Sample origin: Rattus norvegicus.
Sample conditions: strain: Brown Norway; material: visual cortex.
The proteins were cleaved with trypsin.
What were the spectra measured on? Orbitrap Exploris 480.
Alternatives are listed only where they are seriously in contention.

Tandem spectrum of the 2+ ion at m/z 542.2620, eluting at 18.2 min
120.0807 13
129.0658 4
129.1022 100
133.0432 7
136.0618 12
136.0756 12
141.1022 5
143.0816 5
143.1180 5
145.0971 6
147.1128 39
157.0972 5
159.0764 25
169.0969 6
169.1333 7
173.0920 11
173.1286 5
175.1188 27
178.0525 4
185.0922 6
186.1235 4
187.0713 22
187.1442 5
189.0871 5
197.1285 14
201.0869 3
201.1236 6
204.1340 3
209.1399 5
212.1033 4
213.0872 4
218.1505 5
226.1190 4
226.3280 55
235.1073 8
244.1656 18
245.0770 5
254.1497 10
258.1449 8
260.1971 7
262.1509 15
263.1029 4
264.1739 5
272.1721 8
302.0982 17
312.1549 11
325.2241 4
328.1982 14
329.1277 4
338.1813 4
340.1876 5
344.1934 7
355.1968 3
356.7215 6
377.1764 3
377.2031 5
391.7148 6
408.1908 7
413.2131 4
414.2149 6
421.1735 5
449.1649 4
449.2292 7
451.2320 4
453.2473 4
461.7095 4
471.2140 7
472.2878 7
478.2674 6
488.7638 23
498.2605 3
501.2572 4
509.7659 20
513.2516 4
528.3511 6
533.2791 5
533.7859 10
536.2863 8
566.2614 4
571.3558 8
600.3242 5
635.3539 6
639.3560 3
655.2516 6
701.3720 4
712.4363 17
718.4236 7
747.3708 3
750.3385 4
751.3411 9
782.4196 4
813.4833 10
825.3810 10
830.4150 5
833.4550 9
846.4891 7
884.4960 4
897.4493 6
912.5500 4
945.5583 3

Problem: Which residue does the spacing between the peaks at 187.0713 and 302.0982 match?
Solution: The step is 115.0269; aspartate (D) has residue mass 115.0269 and matches it.

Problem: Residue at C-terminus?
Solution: Lysine [K].

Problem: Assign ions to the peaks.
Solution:
mz,ion
147.11,y1
408.19,y3
536.29,y4
635.35,y5
782.42,y6
391.71,y6^2
897.45,y7
449.23,y7^2
187.07,b2
302.10,b3
449.16,b4
129.10,y1-18
344.19,y3-64
472.29,y4-64
571.36,y5-64
718.42,y6-64
833.46,y7-64
159.08,a2
421.17,a4
120.08,imm(F)

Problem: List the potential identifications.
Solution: GEDFVKNM(ox)K 0.99
Looks chimeric with: ATVTPSPVKGK (2+, m/z 542.82): b2 173.09, y2 204.13, y5 528.35, y7 712.44, y8 813.48, y9 912.55